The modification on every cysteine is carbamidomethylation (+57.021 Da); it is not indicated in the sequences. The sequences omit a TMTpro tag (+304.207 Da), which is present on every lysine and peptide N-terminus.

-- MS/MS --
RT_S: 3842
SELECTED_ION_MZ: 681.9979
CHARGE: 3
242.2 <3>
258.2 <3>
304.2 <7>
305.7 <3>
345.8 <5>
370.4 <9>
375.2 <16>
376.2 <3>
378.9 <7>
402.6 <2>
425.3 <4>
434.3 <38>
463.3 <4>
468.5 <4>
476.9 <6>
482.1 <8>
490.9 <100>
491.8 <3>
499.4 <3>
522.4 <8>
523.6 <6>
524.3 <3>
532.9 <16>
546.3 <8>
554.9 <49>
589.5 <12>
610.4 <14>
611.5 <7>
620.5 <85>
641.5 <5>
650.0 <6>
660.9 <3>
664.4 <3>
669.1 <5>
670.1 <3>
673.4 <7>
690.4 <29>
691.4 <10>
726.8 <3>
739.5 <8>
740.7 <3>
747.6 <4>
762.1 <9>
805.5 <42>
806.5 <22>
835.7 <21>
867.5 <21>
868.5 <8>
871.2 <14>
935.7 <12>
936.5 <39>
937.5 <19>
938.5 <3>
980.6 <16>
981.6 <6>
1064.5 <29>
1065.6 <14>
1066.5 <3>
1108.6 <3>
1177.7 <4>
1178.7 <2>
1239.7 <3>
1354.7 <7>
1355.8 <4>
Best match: SAM[Oxidation]EQLQMDPAFAER (0.99)
Modifications: oxidation on M3; Mass error: -0.4 ppm; Explained intensity: 87%; Backbone bonds with an ion: 12 of 14; Taxon: Streptomyces venezuelae; Neutral mass: 2042.972 Da; Order taken from the database: S1-A2, P10-A11
Explained peaks: {"y2": 304.2, "y6++": 345.8, "b4++": 370.4, "y3": 375.2, "y3 13C": 376.2, "b5++": 434.3, "b2": 463.3, "b6++": 490.9, "y4": 522.4, "y9++": 532.9, "b7++": 554.9, "y10++": 589.5, "b3": 610.4, "b8++": 620.5, "b9-H2O++": 669.1, "y6-NH3": 673.4, "y6": 690.4, "y6 13C": 691.4, "b4": 739.5, "b11++": 762.1, "y7": 805.5, "y7 13C": 806.5, "b12++": 835.7, "b5": 867.5, "b5 13C": 868.5, "b13++": 871.2, "b14++": 935.7, "y8": 936.5, "y8 13C": 937.5, "b6": 980.6, "b6 13C": 981.6, "y9": 1064.5, "y9 13C": 1065.6, "b7": 1108.6, "y10": 1177.7, "y10 13C": 1178.7, "b8": 1239.7, "b9": 1354.7, "b9 13C": 1355.8}

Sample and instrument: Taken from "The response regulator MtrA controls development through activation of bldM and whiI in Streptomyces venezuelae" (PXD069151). Organism: Streptomyces venezuelae. Sample conditions: strain: NRRL B-65442; material: mycelium from agar colonies; time: 5 days; mixed channels: wild type and mtrA deletion, each on MYM agar and R2YE agar; genome: NZ_CP018074.1. The protease used was trypsin. Precursors were fragmented using CID; instrument: Orbitrap Eclipse. Low-resolution MS/MS; allow 0.5 m/z on fragment masses.